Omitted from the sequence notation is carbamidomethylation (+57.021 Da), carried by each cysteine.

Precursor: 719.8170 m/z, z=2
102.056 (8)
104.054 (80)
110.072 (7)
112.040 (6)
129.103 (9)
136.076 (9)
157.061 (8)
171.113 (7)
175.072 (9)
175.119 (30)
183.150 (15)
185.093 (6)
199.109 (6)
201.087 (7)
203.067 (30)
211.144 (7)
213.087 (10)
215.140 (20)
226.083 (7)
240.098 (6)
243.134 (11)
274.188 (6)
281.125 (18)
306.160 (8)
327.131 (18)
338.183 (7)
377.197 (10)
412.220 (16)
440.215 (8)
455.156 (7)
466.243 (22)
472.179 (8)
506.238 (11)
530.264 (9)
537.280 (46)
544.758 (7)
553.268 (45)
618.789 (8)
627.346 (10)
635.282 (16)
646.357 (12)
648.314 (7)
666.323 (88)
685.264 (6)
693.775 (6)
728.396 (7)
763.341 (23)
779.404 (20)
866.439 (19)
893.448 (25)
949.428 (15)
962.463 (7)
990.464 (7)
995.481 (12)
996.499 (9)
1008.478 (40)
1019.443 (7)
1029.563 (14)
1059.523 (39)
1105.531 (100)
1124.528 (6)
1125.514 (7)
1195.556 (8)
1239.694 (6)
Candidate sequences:
#1 SDMPS(+27.99)NIEAGAYR (90%)
Elemental formula: C59H91N17O23S
Theoretical neutral mass: 1437.6194 Da
Precursor error: +0.0 ppm
Explained intensity: 63%
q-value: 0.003
Protein: 60S ribosomal protein L13 (FUG_LOCUS832, A0A2H3FQL3)
Residues the ladder does not order: S1-D2, G10-A11
Peak assignments: 102.056 imm. E | 104.054 imm. M | 136.076 imm. Y | 175.072 a2 | 175.119 y1 | 185.093 PS(+27.99)-CO internal | 201.087 EA internal | 203.067 b2 | 213.087 PS(+27.99) internal | 215.140 IE-CO internal | 243.134 IE internal | 327.131 PS(+27.99)N internal | 338.183 y2 | 440.215 PS(+27.99)NI internal | 466.243 y4 | 537.280 y5 | 544.758 y10-NH3++ | 553.268 y10++ | 618.789 y11++ | 648.314 y6-H2O | 666.323 y6 | 779.404 y7 | 893.448 y8 | 990.464 y9-H2O | 1008.478 y9 | 1105.531 y10

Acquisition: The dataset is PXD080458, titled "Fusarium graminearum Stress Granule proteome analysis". The sample originates from Fusarium graminearum. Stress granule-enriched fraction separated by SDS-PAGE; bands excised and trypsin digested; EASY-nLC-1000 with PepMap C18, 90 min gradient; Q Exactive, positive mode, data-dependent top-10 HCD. Sample conditions: extract: stress granule-enriched fraction. Enzymatic digestion was performed using trypsin. Spectra from Q Exactive.